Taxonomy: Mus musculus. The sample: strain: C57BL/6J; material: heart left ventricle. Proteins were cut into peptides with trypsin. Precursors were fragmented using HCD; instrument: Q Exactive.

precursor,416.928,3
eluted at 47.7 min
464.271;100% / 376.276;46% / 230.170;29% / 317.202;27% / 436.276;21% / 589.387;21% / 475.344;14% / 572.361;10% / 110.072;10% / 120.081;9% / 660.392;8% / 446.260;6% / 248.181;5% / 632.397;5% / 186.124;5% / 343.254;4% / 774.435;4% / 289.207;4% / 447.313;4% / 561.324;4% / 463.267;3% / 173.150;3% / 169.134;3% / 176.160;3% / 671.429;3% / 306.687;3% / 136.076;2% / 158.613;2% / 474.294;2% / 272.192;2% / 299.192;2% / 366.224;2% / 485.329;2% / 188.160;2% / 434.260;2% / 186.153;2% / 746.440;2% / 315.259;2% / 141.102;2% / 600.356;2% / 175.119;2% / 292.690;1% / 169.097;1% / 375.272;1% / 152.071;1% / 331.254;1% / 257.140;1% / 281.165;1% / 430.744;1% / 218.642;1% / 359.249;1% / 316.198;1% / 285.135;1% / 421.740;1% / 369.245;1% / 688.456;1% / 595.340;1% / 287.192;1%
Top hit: [TMT6plex]-SFPVNVK[TMT6plex]
Estimated confidence: very strong
Formula: C53[13C]8H99N11[15N]2O14 | Theoretical neutral mass: 1247.7644 Da | Matched intensity: 78% | Bonds covered: 6 of 6 | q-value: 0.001 | Protein match: Titin (Ttn, A2ASS6) | Residues: 25497-25503 | Species: Mus musculus
Annotation: 376.276 y(1); 475.344 y(2); 589.387 y(3); 688.456 y(4); 317.202 b(1); 464.271 b(2); 561.324 b(3); 660.392 b(4); 774.435 b(5); 359.249 y(1)-NH3; 572.361 y(3)-NH3; 671.429 y(4)-NH3; 446.260 b(2)-H2O; 289.207 a(1); 436.276 a(2); 632.397 a(4); 746.440 a(5); 120.081 imm. F; 230.170 intact tag